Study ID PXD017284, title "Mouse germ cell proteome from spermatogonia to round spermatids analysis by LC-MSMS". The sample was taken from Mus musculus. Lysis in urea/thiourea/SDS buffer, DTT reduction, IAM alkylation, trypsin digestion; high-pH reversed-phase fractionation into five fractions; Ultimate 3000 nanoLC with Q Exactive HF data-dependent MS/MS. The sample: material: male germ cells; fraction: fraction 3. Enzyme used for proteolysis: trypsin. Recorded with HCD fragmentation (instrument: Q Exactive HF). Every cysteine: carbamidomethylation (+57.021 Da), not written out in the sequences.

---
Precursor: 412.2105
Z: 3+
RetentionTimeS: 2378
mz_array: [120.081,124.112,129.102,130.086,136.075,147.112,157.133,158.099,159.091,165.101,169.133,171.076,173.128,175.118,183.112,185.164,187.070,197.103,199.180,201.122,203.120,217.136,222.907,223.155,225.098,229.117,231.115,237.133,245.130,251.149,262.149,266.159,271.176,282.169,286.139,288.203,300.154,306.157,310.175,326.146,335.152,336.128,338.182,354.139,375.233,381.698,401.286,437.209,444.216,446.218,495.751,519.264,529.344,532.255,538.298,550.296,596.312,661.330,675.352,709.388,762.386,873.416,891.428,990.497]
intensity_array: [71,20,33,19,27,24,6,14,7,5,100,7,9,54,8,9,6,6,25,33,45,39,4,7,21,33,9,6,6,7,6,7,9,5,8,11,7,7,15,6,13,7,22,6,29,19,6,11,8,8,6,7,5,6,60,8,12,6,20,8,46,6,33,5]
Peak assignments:
136.075: Y immonium
175.118: y1
217.136: a2
245.130: b2
271.176: y2-NH3
288.203: y2
336.128: int(ESH-H2O)
338.182: y5++
354.139: int(ESH)
375.233: y3
381.698: y6++
437.209: y7-H2O++
446.218: y7++
495.751: y8++
538.298: y4
675.352: y5
762.386: y6
873.416: y7-H2O
891.428: y7
990.497: y8
Best hit: LMVESHYSLR (99%)
Mods: none; Calculated mass: 1233.6176 Da; Precursor mass error: -6.4 ppm; Matched intensity: 39%; Backbone bonds with an ion: 8 of 9; Protein: Galactokinase (Galk1, Q9R0N0); Observed mass: 1233.610 Da; Residues the ladder does not order: L1-M2